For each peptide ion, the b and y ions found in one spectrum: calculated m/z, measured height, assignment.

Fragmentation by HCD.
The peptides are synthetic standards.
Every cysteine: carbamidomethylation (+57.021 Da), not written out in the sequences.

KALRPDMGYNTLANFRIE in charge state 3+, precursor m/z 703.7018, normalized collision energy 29
```text
148.060 / 13 = y1
200.139 / 1 = b2
261.145 / 5 = y2
341.206 / 2 = b6++
406.726 / 2 = b7++
417.246 / 6 = y3
435.237 / 3 = b8++
469.325 / 6 = b4
482.267 / 1 = y8++
516.768 / 13 = b9++
564.314 / 12 = y4
573.790 / 27 = b10++
624.314 / 34 = b11++
649.330 / 2 = y11++
678.357 / 37 = y5
680.856 / 14 = b12++
716.374 / 7 = b13++
749.394 / 100 = y6
773.396 / 2 = b14++
812.445 / 4 = b7
862.478 / 36 = y7
869.466 / 12 = b8
924.981 / 4 = b16++
955.483 / 5 = y16++
963.526 / 20 = y8
981.523 / 3 = b17++
991.002 / 14 = y17++
1032.530 / 14 = b9
1077.569 / 10 = y9
1146.572 / 9 = b10
1247.620 / 2 = b11
```

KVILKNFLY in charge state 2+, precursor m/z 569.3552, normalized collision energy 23
```text
182.081 / 23 = y1
228.171 / 23 = b2
295.165 / 14 = y2
341.255 / 26 = b3
422.276 / 7 = b7++
442.234 / 1 = y3
454.339 / 33 = b4
478.818 / 100 = b8++
556.277 / 3 = y4
582.434 / 11 = b5
684.372 / 17 = y5
696.477 / 3 = b6
797.456 / 25 = y6
843.545 / 18 = b7
910.540 / 69 = y7
956.629 / 17 = b8
1009.608 / 42 = y8
```

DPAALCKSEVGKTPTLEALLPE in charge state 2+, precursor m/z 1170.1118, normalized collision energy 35
```text
148.060 / 3 = y1
213.087 / 19 = b2
245.113 / 100 = y2
284.124 / 58 = b3
355.161 / 88 = b4
358.197 / 16 = y3
468.245 / 49 = b5
628.276 / 25 = b6
671.361 / 2 = y6
679.343 / 6 = b13++
756.371 / 9 = b7
778.393 / 5 = b15++
834.935 / 3 = b16++
843.403 / 11 = b8
899.456 / 6 = b17++
934.975 / 17 = b18++
972.445 / 19 = b9
991.517 / 11 = b19++
1048.059 / 3 = b20++
1071.514 / 26 = b10
1128.535 / 7 = b11
1256.630 / 7 = b12
1357.678 / 7 = b13
```

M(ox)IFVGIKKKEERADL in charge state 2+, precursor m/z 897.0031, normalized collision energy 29
```text
261.127 / 67 = b2
408.195 / 81 = b3
474.267 / 11 = y4
507.264 / 11 = b4
558.822 / 13 = y9++
564.285 / 13 = b5
603.310 / 49 = y5
615.364 / 9 = y10++
643.875 / 31 = y11++
677.369 / 11 = b6
693.409 / 36 = y12++
732.352 / 31 = y6
766.943 / 78 = y13++
823.485 / 9 = y14++
831.456 / 59 = b14++
860.447 / 53 = y7
933.559 / 9 = b8
988.542 / 58 = y8
1116.637 / 69 = y9
1190.697 / 7 = b10
1229.721 / 14 = y10
1286.743 / 100 = y11
1385.811 / 37 = y12
1532.880 / 31 = y13
```

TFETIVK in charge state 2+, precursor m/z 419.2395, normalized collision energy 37
```text
147.113 / 67 = y1
246.181 / 100 = y2
249.123 / 43 = b2
359.265 / 20 = y3
368.716 / 1 = y6++
378.166 / 44 = b3
460.313 / 31 = y4
479.214 / 2 = b4
589.356 / 44 = y5
736.424 / 11 = y6
```

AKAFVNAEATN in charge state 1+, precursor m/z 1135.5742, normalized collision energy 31
```text
200.139 / 15 = b2
305.146 / 14 = y3
418.245 / 25 = b4
517.313 / 78 = b5
631.356 / 48 = b6
702.393 / 67 = b7
831.436 / 95 = b8
902.473 / 100 = b9
1003.521 / 54 = b10
```

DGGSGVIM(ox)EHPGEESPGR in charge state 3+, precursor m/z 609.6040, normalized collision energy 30
```text
173.056 / 22 = b2
175.119 / 7 = y1
230.077 / 23 = b3
317.109 / 7 = b4
329.193 / 6 = y3
374.131 / 8 = b5
414.696 / 11 = y8++
416.225 / 5 = y4
473.199 / 6 = b6
483.225 / 6 = y9++
545.268 / 7 = y5
547.747 / 5 = y10++
586.283 / 3 = b7
621.264 / 33 = y11++
677.806 / 100 = y12++
727.341 / 17 = y13++
731.332 / 6 = y7
755.851 / 61 = y14++
799.367 / 27 = y15++
827.878 / 14 = y16++
828.385 / 59 = y8
856.389 / 6 = y17++
965.444 / 7 = y9
```

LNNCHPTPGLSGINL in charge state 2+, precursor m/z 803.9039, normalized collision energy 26
```text
132.102 / 4 = y1
228.134 / 32 = b2
246.145 / 100 = y2
342.177 / 1 = b3
359.229 / 6 = y3
416.250 / 4 = y4
496.224 / 3 = b9++
502.208 / 4 = b4
503.282 / 10 = y5
552.766 / 11 = b10++
596.282 / 14 = b11++
624.793 / 73 = b12++
639.267 / 26 = b5
681.335 / 31 = b13++
690.340 / 1 = y13++
736.320 / 2 = b6
738.357 / 33 = b14++
747.362 / 4 = y14++
770.441 / 35 = y8
837.367 / 53 = b7
871.488 / 2 = y9
968.541 / 7 = y10
991.441 / 12 = b9
1104.526 / 50 = b10
1191.557 / 21 = b11
1248.579 / 52 = b12
1265.631 / 2 = y12
1361.663 / 76 = b13
1379.674 / 5 = y13
1475.706 / 2 = b14
1493.717 / 1 = y14
```

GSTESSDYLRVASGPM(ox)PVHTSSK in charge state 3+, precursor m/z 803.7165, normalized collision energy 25
```text
375.151 / 18 = b4
422.225 / 20 = y4
500.250 / 52 = y9++
528.761 / 51 = y10++
548.749 / 16 = b10++
572.277 / 28 = y11++
735.380 / 38 = y14++
755.405 / 49 = y7
791.922 / 24 = y15++
930.967 / 36 = y17++
974.483 / 78 = y18++
999.493 / 21 = y9
1017.999 / 100 = y19++
1082.521 / 36 = y20++
1096.491 / 19 = b10
1143.546 / 32 = y11
1214.583 / 14 = y12
1266.596 / 24 = b12
1410.650 / 24 = b14
```

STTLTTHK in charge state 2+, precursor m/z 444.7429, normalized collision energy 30
```text
147.113 / 14 = y1
189.087 / 34 = b2
284.172 / 23 = y2
290.135 / 4 = b3
300.179 / 3 = y5++
350.703 / 19 = y6++
371.690 / 1 = b7++
385.219 / 17 = y3
401.227 / 12 = y7++
486.267 / 61 = y4
599.351 / 48 = y5
700.399 / 100 = y6
742.373 / 2 = b7
801.446 / 4 = y7
```

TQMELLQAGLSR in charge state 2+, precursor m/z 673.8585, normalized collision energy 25
```text
175.119 / 3 = y1
230.114 / 82 = b2
262.151 / 11 = y2
361.154 / 15 = b3
375.235 / 5 = y3
429.264 / 1 = y8++
432.257 / 25 = y4
490.197 / 19 = b4
503.294 / 31 = y5
559.305 / 7 = y10++
603.281 / 16 = b5
623.335 / 4 = y11++
631.352 / 51 = y6
716.365 / 11 = b6
744.436 / 55 = y7
844.423 / 6 = b7
857.520 / 37 = y8
915.460 / 7 = b8
972.482 / 2 = b9
986.563 / 40 = y9
1085.566 / 2 = b10
1117.603 / 100 = y10
1172.598 / 1 = b11
```

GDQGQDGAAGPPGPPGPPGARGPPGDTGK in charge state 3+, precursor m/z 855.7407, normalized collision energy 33
```text
147.113 / 3 = y1
173.056 / 8 = b2
204.134 / 5 = y2
301.114 / 13 = b3
305.182 / 21 = y3
358.136 / 10 = b4
420.209 / 2 = y4
486.194 / 5 = b5
555.289 / 3 = y12++
574.283 / 4 = y6
601.221 / 4 = b6
603.815 / 10 = y13++
632.326 / 6 = y14++
658.243 / 1 = b7
671.336 / 6 = y7
680.852 / 13 = y15++
728.357 / 6 = y8
729.378 / 56 = y16++
757.889 / 17 = y17++
800.317 / 3 = b9
806.416 / 28 = y18++
854.942 / 100 = y19++
857.338 / 2 = b10
883.453 / 54 = y20++
884.458 / 22 = y9
918.971 / 22 = y21++
954.490 / 4 = y22++
955.496 / 2 = y10
983.000 / 12 = y23++
1012.517 / 1 = y11
1040.514 / 9 = y24++
1104.543 / 2 = y25++
1108.465 / 1 = b13
1109.570 / 5 = y12
1133.054 / 4 = y26++
1206.623 / 8 = y13
1263.644 / 4 = y14
1360.697 / 12 = y15
1457.750 / 6 = y16
1514.771 / 5 = y17
1611.824 / 8 = y18
```

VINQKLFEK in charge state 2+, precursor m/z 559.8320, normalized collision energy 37
```text
147.113 / 45 = y1
213.160 / 36 = b2
276.155 / 18 = y2
327.203 / 6 = b3
423.224 / 51 = y3
453.756 / 26 = y7++
455.261 / 4 = b4
510.298 / 20 = y8++
536.308 / 54 = y4
664.403 / 40 = y5
696.440 / 6 = b6
792.461 / 15 = y6
906.504 / 100 = y7
1019.588 / 16 = y8
```